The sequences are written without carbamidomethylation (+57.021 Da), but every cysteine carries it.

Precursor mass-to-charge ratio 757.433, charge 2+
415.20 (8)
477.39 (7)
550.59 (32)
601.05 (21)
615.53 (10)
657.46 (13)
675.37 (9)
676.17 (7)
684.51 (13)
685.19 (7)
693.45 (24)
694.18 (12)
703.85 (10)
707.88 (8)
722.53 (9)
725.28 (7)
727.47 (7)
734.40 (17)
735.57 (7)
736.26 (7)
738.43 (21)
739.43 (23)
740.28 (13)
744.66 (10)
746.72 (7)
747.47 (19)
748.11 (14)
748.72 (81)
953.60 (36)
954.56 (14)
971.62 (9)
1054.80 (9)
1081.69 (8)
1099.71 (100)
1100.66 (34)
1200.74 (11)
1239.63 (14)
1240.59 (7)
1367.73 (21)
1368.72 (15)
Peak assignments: 615.53 y5+, 744.66 y6+, 1099.71 y9+, 550.59 y9++, 1200.74 y10+, 601.05 y10++, 657.46 y11++, 707.88 y12++, 415.20 b4+, 1239.63 b11+, 1367.73 b12+, 684.51 b12++, 727.47 y6-NH3+, 1081.69 y9-H2O+, 748.72 parent-H2O++, 1100.66 y9+ iso1, 1240.59 b11+ iso1, 1368.72 b12+ iso1
Candidates:
1) VTLTPEEEARLKK (confidence 0.99)
Modifications: none
Bonds covered: 8 of 12
Protein's organism: Mus musculus
Order taken from the database: P5-E7, A9-L11

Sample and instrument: Sample: Mus musculus. Recorded for this sample: run type: fraction series; material: bone marrow-derived macrophage conditioned medium; medium: serum-free medium; time: 24 hours culture; extract: SDS-PAGE gel slices, in-gel trypsin digest. Digested with trypsin. Which instrument? LTQ Orbitrap. Low-resolution MS/MS; allow 0.5 m/z on fragment masses.